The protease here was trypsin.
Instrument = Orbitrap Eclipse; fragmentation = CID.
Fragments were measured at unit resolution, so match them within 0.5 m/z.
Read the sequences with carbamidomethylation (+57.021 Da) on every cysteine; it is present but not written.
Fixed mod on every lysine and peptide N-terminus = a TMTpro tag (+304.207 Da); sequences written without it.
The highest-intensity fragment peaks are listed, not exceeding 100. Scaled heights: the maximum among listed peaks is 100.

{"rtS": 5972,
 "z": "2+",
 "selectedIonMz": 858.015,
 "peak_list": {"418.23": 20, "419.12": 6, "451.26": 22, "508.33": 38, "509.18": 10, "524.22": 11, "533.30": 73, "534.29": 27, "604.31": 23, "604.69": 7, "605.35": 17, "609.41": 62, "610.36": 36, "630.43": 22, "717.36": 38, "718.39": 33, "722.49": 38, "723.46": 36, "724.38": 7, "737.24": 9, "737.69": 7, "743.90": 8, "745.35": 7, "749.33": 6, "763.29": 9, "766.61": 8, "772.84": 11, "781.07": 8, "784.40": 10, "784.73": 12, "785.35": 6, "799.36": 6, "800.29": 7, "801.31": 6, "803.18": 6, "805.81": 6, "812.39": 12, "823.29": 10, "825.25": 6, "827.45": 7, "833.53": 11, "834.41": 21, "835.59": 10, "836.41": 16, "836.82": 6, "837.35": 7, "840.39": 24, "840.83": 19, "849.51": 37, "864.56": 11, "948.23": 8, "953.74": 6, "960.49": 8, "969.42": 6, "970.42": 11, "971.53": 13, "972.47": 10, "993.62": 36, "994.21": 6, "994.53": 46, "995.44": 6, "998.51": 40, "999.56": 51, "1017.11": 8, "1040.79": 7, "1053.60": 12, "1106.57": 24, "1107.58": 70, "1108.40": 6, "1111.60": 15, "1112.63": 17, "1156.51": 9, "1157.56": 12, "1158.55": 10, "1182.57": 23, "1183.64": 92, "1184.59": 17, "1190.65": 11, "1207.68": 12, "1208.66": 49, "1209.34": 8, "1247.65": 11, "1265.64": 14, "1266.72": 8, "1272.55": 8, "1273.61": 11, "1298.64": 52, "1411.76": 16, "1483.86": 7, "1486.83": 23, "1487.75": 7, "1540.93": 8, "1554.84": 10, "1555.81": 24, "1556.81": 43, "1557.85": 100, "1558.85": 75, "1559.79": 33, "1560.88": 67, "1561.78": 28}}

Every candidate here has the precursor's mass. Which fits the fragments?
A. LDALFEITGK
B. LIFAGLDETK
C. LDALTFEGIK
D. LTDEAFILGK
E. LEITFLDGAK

Option A: LDALFEITGK. Tally of matched b and y ions: 15 for A, 4 for B, 8 for C, 6 for D and 2 for E.

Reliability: 99%
Fragment annotation: 451.26: y1 | 508.33: y2 | 609.41: y3 | 722.49: y4 | 998.51: y6 | 1111.60: y7 | 1182.57: y8 | 418.23: b1 | 533.30: b2 | 604.31: b3 | 717.36: b4 | 864.56: b5 | 993.62: b6 | 1106.57: b7 | 1207.68: b8 | 833.53: y5-H2O | 419.12: b1 isotope | 509.18: y2 isotope | 534.29: b2 isotope